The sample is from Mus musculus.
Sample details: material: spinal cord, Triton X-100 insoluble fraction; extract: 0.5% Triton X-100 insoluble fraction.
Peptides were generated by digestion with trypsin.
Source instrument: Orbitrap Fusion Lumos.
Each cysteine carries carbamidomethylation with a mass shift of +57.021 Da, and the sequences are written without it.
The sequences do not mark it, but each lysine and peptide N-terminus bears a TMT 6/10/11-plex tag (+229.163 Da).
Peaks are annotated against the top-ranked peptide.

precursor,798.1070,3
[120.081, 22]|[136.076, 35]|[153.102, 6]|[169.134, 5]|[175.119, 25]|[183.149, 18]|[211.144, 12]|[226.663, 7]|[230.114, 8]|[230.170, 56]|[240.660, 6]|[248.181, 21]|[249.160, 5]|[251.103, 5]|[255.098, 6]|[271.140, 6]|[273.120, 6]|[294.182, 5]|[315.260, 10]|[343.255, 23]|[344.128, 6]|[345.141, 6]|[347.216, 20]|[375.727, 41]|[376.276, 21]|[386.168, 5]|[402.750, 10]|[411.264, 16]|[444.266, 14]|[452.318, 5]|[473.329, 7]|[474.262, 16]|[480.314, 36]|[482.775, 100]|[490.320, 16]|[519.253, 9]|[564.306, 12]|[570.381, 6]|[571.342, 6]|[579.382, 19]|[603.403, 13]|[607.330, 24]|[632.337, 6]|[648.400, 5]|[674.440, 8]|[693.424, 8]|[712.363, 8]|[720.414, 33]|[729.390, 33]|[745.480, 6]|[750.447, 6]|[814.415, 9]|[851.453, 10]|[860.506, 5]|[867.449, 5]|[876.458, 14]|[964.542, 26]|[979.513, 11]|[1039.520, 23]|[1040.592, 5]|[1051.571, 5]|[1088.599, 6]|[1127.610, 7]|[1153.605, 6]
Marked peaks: 175.119 [y1], 519.253 [y4], 632.337 [y5], 729.390 [y6], 876.458 [y7], 1039.520 [y8], 343.255 [b1], 480.314 [b2], 240.660 [b2²⁺], 579.382 [b3], 693.424 [b4], 347.216 [b4²⁺], 750.447 [b5], 375.727 [b5²⁺], 964.542 [b7], 482.775 [b7²⁺], 1127.610 [b8], 564.306 [b8²⁺], 273.120 [y2-NH3], 712.363 [y6-NH3], 474.262 [b7-NH3²⁺], 315.260 [a1], 452.318 [a2], 183.149 [int(PI-CO)], 211.144 [int(PI)], 230.114 [int(TQ)], 271.140 [int(VNG)], 345.141 [int(TQD)], 386.168 [int(NGVD)], 120.081 [imm(F)], 136.076 [imm(Y)], 230.170 [intact tag]
Leading candidate: IHVNGVDYLIYFPITQDR
Match confidence: 99%
Other possibilities: nothing close
Mods: only the fixed ones
Formula: C109[13C]4H171N26[15N]O30
Theoretical neutral mass: 2391.2790 Da
Precursor error: +8.4 ppm
Cleavages seen: 13 of 17
Source protein: Small ribosomal subunit protein uS9m (Mrps9, Q9D7N3)
Measured neutral mass: 2391.299 Da